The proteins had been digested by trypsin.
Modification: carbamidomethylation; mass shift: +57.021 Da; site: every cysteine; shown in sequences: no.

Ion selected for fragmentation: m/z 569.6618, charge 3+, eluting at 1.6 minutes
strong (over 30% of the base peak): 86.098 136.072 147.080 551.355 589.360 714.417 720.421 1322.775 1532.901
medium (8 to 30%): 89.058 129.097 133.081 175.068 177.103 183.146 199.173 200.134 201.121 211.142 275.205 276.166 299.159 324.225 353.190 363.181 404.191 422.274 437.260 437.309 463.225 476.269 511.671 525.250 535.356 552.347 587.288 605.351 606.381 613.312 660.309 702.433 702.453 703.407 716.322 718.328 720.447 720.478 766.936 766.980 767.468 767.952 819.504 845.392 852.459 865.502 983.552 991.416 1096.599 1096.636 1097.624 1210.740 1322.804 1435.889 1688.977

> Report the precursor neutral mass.
Subtract 1.00728 from the m/z and multiply the result by 3: 1705.964 Da.

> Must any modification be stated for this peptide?
No modification to report.

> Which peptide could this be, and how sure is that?
#1 SSPLIINYVNAIFKK	confident

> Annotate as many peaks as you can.
immonium L/I 86.098 | a2 147.080 | b2 175.068 | y2 275.205 | internal-PLI 324.225 | y3 422.274 | internal-PLII 437.309 | y4 535.356 | internal-PLIIN 551.355 | y5-NH3 589.360 | y10^2+ 605.351 | y5 606.381 | y6-NH3 703.407 | internal-PLIINY 714.417 | y6 720.447 | y13^2+ 766.980 | y7 819.504 | y9 1096.599 | y11 1322.775 | y12 1435.889 | y13 1532.901
Probably mixed in: MTAQLDNAYILLTDK (3+), giving y3 363.181 | y4 476.269 | y6 702.433 | y7 865.502